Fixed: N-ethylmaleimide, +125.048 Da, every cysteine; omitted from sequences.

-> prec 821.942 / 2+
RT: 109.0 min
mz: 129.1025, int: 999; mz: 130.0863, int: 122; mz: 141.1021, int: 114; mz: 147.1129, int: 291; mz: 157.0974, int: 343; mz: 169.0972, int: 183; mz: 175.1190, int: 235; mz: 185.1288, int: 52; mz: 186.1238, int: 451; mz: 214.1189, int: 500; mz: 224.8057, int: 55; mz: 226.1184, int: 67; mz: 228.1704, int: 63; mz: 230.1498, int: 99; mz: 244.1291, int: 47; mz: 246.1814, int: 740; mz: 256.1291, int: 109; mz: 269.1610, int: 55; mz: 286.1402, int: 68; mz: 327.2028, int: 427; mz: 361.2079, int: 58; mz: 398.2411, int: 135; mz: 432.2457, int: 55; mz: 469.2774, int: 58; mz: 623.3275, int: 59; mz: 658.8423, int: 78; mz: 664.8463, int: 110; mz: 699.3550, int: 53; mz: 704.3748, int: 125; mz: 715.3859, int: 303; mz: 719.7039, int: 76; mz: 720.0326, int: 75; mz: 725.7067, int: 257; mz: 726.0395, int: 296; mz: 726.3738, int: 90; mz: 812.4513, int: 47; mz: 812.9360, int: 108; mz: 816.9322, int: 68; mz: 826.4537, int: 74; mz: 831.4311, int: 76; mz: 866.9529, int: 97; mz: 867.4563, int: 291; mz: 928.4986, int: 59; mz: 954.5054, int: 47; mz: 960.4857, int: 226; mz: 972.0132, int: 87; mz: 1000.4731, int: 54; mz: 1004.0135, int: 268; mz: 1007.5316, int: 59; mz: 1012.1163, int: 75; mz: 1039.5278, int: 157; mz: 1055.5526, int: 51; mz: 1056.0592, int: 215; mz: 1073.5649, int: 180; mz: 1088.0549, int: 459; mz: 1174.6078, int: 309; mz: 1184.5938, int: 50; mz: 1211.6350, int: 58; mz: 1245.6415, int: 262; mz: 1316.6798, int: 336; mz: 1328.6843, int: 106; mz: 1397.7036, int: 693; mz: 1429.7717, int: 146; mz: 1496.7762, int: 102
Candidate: NVLAATLENREADVK
Match confidence: 99%
Alternatives: none found
Formula: C69H119N21O25
Backbone bonds with an ion: 10 of 14
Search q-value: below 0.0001
Protein match: Dynactin subunit 1 (DCTN1-p150, P13496)
Protein positions: 980-994
Fragment ions:
| m/z | ion |
|---|---|
| 129.10 | y1-H2O |
| 130.09 | y1-NH3 |
| 147.11 | y1 |
| 185.13 | internal LA |
| 186.12 | a2 |
| 214.12 | b2 |
| 226.12 | internal AAT-H2O |
| 228.17 | y2-H2O |
| 244.13 | internal AAT |
| 246.18 | y2 |
| 286.14 | internal ADV |
| 327.20 | b3 |
| 361.21 | y3 |
| 398.24 | b4 |
| 432.25 | y4 |
| 469.28 | b5 |
| 623.33 | y11^2 |
| 658.84 | y12^2 |
| 699.36 | b13^2 |
| 715.39 | y13^2 |
| 812.45 | b8 |
| 812.94 | precursor-H2O^2 |
| 831.43 | y7 |
| 1055.55 | y9-H2O |
| 1073.56 | y9 |
| 1174.61 | y10 |
| 1211.64 | b11 |
| 1245.64 | y11 |
| 1316.68 | y12 |
| 1397.70 | b13 |
| 1429.77 | y13 |
| 1496.78 | b14 |

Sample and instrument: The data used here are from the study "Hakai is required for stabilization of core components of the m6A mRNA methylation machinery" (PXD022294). The sample comes from Drosophila melanogaster. The sample: strain: S2R+; material: cells; genotype: control knockdown (lacZ dsRNA). Proteolysis: trypsin. Instrument: Q Exactive Plus, HCD.